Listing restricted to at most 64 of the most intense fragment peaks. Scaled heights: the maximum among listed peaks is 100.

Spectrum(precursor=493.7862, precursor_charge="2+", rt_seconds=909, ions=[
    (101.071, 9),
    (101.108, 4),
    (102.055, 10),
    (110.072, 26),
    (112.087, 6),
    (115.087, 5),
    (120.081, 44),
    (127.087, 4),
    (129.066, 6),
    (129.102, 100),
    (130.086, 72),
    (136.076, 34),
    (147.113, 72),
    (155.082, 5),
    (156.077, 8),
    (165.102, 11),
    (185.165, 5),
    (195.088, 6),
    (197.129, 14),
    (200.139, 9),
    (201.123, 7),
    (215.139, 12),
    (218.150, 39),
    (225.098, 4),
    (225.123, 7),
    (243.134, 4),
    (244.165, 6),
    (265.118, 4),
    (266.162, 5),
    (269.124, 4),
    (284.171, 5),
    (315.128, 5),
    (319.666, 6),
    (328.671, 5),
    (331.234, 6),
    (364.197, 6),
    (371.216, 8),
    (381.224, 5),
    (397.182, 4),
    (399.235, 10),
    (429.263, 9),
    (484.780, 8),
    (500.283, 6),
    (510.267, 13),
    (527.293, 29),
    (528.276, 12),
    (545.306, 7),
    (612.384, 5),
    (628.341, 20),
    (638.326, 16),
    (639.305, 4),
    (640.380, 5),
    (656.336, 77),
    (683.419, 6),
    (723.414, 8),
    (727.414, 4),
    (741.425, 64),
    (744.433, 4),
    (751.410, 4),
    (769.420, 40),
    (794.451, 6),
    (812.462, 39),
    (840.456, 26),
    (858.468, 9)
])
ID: ELREQLAK [0.99]
Modifications: none
Chemical formula: C42H75N13O14
Error: +2.2 ppm
Explained intensity: 74%
Bonds covered: 7 of 7
Protein: cGMP-dependent protein kinase 2 (Prkg2, Q61410)
Position in protein: 53-60
Protein's organism: Mus musculus
Residues the ladder does not order: none
Matched peaks: 101.071 immonium Q, 101.108 immonium K, 102.055 a1, 112.087 immonium R-17, 129.102 y1-18, 130.086 y1-17, 147.113 y1, 200.139 y2-18, 201.123 y2-17, 215.139 a2, 218.150 y2, 225.123 b2-18, 243.134 b2, 319.666 b5-18^2, 328.671 b5^2, 331.234 y3, 381.224 b3-18, 399.235 b3, 429.263 y7^2, 484.780 precursor-18^2, 500.283 a4, 510.267 b4-18, 527.293 internal LREQ, 528.276 b4, 628.341 a5, 638.326 b5-18, 639.305 b5-17, 656.336 b5, 727.414 y6-17, 741.425 a6, 744.433 y6, 751.410 b6-18, 769.420 b6, 812.462 a7, 840.456 b7

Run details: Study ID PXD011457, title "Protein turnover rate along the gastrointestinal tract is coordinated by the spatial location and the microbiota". Sample source (organism): Mus musculus. The sample: fraction: SAX fraction pH 11. Digestion of the proteins employed trypsin. The technique used to fragment the peptides was HCD.